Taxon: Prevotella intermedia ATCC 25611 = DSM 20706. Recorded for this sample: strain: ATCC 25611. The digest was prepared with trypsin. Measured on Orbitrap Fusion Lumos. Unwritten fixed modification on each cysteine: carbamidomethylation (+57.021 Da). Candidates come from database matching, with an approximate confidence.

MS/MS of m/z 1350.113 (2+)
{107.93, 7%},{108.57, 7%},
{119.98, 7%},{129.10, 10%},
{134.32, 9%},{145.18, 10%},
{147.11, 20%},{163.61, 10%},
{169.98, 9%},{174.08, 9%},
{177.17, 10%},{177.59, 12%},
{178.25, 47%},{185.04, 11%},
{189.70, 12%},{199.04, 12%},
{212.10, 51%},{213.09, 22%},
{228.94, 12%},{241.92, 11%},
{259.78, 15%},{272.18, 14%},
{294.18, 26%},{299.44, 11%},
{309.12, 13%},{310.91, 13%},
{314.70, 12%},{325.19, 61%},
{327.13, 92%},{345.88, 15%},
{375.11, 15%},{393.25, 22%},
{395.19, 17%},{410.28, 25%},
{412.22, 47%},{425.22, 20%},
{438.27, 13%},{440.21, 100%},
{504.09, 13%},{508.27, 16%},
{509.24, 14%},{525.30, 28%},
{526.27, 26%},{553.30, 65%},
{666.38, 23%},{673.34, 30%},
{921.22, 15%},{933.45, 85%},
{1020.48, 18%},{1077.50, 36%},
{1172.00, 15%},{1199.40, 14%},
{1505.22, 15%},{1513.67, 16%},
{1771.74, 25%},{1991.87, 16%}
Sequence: DPNLLLFDSGDFCQGSPYFTMFK
Confidence in the match: near certain, 99%
Modifications: only the fixed ones; Calculated mass: 2698.2084 Da; Intensity explained: 65%; Cleavages seen: 14 of 22; Precursor neutral mass: 2698.211 Da
Peaks accounted for: 147.11 (y1+), 294.18 (y2+), 425.22 (y3+), 526.27 (y4+), 673.34 (y5+), 933.45 (y7+), 1020.48 (y8+), 1077.50 (y9+), 1771.74 (y15+), 213.09 (b2+), 327.13 (b3+), 440.21 (b4+), 553.30 (b5+), 666.38 (b6+), 129.10 (y1-H2O+), 509.24 (y4-NH3+), 309.12 (b3-H2O+), 412.22 (a4+), 525.30 (a5+), 212.10 (internal-PN), 325.19 (internal-PNL), 375.11 (internal-DSGD), 438.27 (internal-PNLL)